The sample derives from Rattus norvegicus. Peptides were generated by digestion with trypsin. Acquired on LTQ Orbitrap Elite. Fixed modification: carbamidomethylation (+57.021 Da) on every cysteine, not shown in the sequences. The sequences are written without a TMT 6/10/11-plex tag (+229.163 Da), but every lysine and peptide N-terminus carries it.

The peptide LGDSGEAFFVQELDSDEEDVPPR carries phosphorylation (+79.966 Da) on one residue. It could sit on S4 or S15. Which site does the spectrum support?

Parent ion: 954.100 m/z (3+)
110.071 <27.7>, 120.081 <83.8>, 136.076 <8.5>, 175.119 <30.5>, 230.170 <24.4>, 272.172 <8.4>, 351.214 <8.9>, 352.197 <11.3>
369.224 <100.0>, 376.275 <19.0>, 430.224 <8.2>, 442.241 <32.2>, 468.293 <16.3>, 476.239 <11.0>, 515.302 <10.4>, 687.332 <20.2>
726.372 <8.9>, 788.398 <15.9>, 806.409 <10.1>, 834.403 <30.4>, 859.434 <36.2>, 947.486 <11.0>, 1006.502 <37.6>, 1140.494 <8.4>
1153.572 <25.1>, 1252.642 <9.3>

b7 at 859.434, b8 at 1006.502 and b9 at 1153.572 will fit S15 but will not fit S4. The site is S15, that is, LGDSGEAFFVQELDS(ph)DEEDVPPR.

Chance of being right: 0.99
Matched peaks: y1 175.119, y2 272.172, y3 369.224, y4 468.293, b3 515.302, b6 788.398, b7 859.434, b8 1006.502, b9 1153.572, b10 1252.642, y3-H2O 351.214, y3-NH3 352.197, imm. F 120.081, cleaved tag 230.170